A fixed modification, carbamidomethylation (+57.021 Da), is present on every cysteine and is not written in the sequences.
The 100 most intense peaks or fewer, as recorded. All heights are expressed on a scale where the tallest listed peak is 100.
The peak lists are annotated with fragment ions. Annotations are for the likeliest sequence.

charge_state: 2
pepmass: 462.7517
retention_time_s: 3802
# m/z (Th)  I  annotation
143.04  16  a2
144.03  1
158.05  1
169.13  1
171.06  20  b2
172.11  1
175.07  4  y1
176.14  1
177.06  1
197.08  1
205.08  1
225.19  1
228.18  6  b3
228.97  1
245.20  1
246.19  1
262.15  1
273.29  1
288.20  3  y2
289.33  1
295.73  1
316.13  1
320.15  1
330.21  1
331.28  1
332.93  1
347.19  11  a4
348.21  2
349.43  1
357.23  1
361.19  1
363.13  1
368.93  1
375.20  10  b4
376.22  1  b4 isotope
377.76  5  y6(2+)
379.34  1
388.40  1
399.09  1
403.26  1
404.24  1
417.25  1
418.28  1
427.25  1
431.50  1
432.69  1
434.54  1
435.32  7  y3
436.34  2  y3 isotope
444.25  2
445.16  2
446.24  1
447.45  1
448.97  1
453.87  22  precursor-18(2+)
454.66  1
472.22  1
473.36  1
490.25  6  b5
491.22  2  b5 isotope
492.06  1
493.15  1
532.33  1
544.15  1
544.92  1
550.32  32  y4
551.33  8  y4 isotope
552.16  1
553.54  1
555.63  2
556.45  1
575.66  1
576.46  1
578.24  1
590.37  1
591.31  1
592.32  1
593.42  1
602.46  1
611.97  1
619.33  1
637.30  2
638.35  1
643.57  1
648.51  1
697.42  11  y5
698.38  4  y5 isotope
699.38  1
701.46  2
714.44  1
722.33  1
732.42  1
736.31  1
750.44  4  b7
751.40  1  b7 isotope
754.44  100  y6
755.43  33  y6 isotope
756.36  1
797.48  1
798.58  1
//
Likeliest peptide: GLGFDFLR (0.99)
Modified residues: none
Formula: C44H65N11O11
Precursor mass error: +2.5 ppm
Explained intensity: 87%
Backbone bonds with an ion: 6 of 7
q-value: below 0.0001
Neutral mass: 923.489 Da
Residues whose order the peaks leave open: G1-L2

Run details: The sample is from Cutibacterium granulosum DSM 20700. Cleaved with trypsin. Which instrument and fragmentation? Orbitrap Fusion Lumos and CID. Expect fragment mass errors of up to 0.5 m/z.